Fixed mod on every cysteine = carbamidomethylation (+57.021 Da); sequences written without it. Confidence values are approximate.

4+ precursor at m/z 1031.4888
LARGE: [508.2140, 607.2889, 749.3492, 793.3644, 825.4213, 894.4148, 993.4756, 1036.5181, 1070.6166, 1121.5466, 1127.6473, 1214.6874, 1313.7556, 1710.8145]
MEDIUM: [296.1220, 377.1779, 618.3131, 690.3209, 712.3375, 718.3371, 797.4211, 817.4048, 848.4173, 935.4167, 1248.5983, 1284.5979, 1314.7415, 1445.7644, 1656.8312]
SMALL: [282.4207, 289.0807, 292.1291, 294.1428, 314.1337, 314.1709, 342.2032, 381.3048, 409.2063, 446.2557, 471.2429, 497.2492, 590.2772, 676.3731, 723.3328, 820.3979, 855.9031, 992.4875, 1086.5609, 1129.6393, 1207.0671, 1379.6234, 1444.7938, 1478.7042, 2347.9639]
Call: RDPQTNLPNPDMVWDFWSNVPESLYQVTWVMSDR
Est. probability: 90%
PTMs: none | Theoretical neutral mass: 4121.9040 Da | Error: +5.3 ppm | Intensity explained: 61% | Bonds covered: 16 of 33 | From protein: Catalase (katA, Q9ZKX5) | Position in protein: 151-184 | Taxon: Helicobacter pylori | Neutral mass: 4121.926 Da | Order taken from the database: R1-Q4, T5-N6, P8-N9, P10-D11, W14-V20, P21-L24, S32-R34
Explained peaks:
internal YQ: 292.1291
internal PES-H2O: 296.1220
internal PES: 314.1337
y(3): 377.1779
b(4): 497.2492
y(4): 508.2140
y(5): 607.2889
b(12)^2+: 690.3209
b(6): 712.3375
internal PESLYQ: 718.3371
y(6): 793.3644
a(7): 797.4211
b(7): 825.4213
y(14)^2+: 855.9031
y(7): 894.4148
y(8): 993.4756
b(9): 1036.5181
y(9): 1121.5466
b(20)^2+: 1207.0671
b(11): 1248.5983
y(10): 1284.5979
b(12): 1379.6234
b(13): 1478.7042
y(14): 1710.8145

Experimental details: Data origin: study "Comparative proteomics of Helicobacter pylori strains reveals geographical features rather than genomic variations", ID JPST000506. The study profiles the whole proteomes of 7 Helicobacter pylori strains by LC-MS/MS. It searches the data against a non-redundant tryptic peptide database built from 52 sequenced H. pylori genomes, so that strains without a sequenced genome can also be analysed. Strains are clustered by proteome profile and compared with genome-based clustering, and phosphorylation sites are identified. Sample details: organism: Helicobacter pylori. The proteins were cleaved with trypsin.